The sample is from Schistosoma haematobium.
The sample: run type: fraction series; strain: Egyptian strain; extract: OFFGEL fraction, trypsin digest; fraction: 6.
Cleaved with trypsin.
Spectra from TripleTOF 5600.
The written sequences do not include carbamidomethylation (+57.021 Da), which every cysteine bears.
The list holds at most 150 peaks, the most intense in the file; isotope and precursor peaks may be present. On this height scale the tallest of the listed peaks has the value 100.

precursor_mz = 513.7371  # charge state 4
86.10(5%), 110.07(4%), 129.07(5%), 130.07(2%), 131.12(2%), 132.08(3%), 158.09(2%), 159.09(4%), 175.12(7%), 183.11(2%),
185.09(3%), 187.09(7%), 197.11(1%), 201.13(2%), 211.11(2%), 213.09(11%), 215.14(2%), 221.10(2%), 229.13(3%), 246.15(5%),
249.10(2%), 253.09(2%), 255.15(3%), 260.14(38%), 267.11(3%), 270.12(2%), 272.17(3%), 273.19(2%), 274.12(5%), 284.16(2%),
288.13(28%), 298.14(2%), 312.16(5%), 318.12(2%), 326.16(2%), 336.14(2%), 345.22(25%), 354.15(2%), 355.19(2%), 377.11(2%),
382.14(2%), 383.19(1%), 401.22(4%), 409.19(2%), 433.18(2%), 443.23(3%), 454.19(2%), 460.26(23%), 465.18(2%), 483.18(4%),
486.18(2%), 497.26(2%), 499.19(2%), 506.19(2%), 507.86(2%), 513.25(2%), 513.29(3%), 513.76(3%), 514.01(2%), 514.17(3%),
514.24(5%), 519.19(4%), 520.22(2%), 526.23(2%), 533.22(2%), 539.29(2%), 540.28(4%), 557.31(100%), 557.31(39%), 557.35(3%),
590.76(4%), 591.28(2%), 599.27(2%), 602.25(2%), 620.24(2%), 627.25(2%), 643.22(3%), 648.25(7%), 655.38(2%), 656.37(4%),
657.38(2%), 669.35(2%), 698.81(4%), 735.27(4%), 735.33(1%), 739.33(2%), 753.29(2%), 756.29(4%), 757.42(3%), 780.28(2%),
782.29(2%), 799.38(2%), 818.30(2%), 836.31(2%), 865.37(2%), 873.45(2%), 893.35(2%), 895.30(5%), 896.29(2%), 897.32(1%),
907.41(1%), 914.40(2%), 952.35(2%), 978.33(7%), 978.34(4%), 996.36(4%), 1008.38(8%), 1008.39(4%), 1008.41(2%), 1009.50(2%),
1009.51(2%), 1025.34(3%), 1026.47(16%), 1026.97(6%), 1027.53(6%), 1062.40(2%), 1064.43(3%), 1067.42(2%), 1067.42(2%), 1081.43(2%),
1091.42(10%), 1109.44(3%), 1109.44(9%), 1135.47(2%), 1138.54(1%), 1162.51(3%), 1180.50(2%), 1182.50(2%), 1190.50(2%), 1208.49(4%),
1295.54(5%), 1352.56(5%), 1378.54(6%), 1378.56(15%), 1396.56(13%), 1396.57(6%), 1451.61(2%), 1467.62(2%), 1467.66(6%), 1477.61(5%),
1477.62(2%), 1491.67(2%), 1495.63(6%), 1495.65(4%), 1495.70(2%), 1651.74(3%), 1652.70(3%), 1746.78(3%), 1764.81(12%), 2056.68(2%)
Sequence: TWICSEHEHDTVPDVAR - almost certain
Formula: C87H130N26O30S
Calculated monoisotopic mass: 2050.9167 Da
Mass error: +1.3 ppm
Cleavages seen: 13 of 16
Neutral mass: 2050.919 Da
Stretches of unproven order: T1-W2, S5-H7
Assigned peaks: [(557.31, "y5"), (260.14, "a2"), (288.13, "b2"), (345.22, "y3"), (460.26, "y4"), (1026.47, "prec(2+)"), (1396.56, "b11"), (1764.81, "y15"), (213.09, "int(PD)"), (175.12, "y1"), (648.25, "b10(2+)"), (1026.97, "prec(2+)+i"), (1495.63, "b12"), (1378.54, "b11-H2O"), (86.10, "imm(L/I)"), (246.15, "y2"), (312.16, "int(VPD)"), (274.12, "int(IC)"), (1295.54, "b10"), (401.22, "b3"), (483.18, "int(SEHE)"), (110.07, "imm(H)"), (540.28, "y5-NH3"), (656.37, "y6"), (519.19, "int(HEHD)"), (698.81, "b11(2+)"), (590.76, "b9(2+)"), (159.09, "imm(W)"), (1162.51, "b9-H2O"), (185.09, "int(PD-CO)"), (514.17, "int(CSEH)"), (229.13, "y2-NH3"), (443.23, "y4-NH3"), (1651.74, "y14"), (757.42, "y7"), (267.11, "int(EH)"), (1746.78, "y15-H2O"), (1009.50, "y9"), (183.11, "int(TV-H2O)"), (1477.62, "b12-H2O"), (354.15, "int(SEH)"), (201.13, "int(TV)"), (1491.67, "y13"), (249.10, "int(EH-H2O)"), (158.09, "y1-NH3"), (914.40, "b7"), (382.14, "int(EHD)"), (1467.62, "a12"), (253.09, "int(HD)"), (270.12, "b2-H2O"), (377.11, "int(CSE)"), (739.33, "b12-H2O(2+)"), (1180.50, "b9"), (539.29, "y5-H2O"), (657.38, "y6+i"), (383.19, "int(PDVA)"), (1138.54, "y10")]